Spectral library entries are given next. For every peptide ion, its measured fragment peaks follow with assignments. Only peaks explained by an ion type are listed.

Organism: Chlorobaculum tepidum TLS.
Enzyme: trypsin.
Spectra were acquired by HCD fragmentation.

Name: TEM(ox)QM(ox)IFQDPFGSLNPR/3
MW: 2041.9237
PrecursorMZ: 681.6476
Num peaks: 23
201.123 7 int(SL)
213.087 7 b2-H2O
228.134 8 int(LN)
244.093 10 int(QD)
255.145 12 y2-NH3
272.172 18 y2
276.101 13 int(M(ox)Q)
386.214 9 y3
389.183 6 int(QM(ox)I)
391.161 11 int(FQD)
423.137 6 int(M(ox)QM(ox))
444.240 17 y8^2
499.299 8 y4
506.192 10 b4
586.330 9 y5
635.216 6 b5-H2O
643.352 80 y6
653.227 22 b5
702.314 9 b6-CH4SO
766.310 12 b6
790.420 37 y7
887.473 100 y8
1002.497 22 y9
Certainty: almost certain

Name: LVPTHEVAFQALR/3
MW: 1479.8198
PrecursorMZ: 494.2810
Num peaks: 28
185.165 100 a2
200.103 7 int(QA)
213.160 22 b2
239.114 19 int(TH)
249.098 9 int(HE-H2O)
267.109 22 int(HE)
288.204 6 y2
318.157 10 int(PTH-H2O)
336.167 8 int(PTH)
348.167 6 int(HEV-H2O)
359.241 21 y3
366.178 6 int(HEV)
368.157 7 int(THE)
437.215 7 int(HEVA)
465.210 21 int(PTHE)
470.273 6 y4-NH3
487.300 21 y4
535.792 40 y9^2
564.279 10 int(PTHEV)
586.316 15 y10^2
634.368 21 y5
634.842 21 y11^2
635.318 8 int(PTHEVA)
705.405 48 y6
804.473 58 y7
933.516 71 y8
1070.573 15 y9
1171.624 8 y10
Certainty: almost certain

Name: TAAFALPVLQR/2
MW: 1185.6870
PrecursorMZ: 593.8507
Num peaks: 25
191.118 7 int(AF-CO)
197.129 3 int(PV)
219.113 12 int(AF)
226.119 4 b3-H2O
244.129 27 b3
286.152 2 y2-NH3
290.150 16 int(AAF)
303.178 2 y2
306.695 4 y5^2
310.213 2 int(LPV)
361.188 3 int(AAFA)
363.204 3 a4
373.188 5 b4-H2O
391.198 4 b4
416.263 2 y3
434.240 2 a5
444.225 8 b5-H2O
462.235 5 b5
515.330 3 y4
557.308 4 b6-H2O
612.384 100 y5
725.467 34 y6
796.505 51 y7
943.573 36 y8
1014.610 27 y9
Certainty: almost certain

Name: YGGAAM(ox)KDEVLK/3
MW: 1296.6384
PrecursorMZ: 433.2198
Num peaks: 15
186.087 63 int(GGA)
193.097 31 a2
221.092 38 b2
257.124 29 int(GGAA)
260.197 71 y2
443.255 31 y8-CH4SO^2
472.240 30 int(KDEV)
475.256 29 y8^2
535.797 100 y11-CH4SO^2
567.795 59 y11^2
603.335 33 y5
731.430 67 y6
814.469 45 y7-CH4SO
875.392 22 b9-CH4SO
878.466 19 y7
Certainty: almost certain